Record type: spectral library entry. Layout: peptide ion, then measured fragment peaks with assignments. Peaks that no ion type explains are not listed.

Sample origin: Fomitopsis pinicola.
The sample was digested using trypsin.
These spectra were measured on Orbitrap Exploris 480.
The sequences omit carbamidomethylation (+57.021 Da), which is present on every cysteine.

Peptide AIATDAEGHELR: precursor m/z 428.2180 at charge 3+
157.133 100 a2
175.119 26 y1
185.128 20 b2
288.202 11 y2
406.205 10 y7^2
463.720 12 y8^2
514.246 13 y9^2
549.765 9 y10^2
611.326 38 y5
740.371 23 y6
811.405 20 y7
926.425 23 y8
How sure: confident

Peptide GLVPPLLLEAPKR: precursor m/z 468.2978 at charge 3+
143.118 63 a2
171.113 60 b2
175.119 25 y1
183.149 30 internal PL-CO
211.145 40 internal PL
308.196 15 internal PPL
324.229 14 internal PLL
400.264 17 y3
421.279 18 internal PPLL
471.303 25 y4
518.832 31 y9^2
567.358 100 y10^2
600.344 24 y5
713.432 47 y6
826.520 51 y7
939.600 26 y8
1036.650 45 y9
How sure: confident

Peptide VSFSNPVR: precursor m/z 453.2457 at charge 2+
120.081 100 imm F
159.113 37 a2
175.119 99 y1
187.109 22 b2
371.242 30 y3
485.278 12 y4
572.314 57 y5
719.385 66 y6
806.417 99 y7
How sure: confident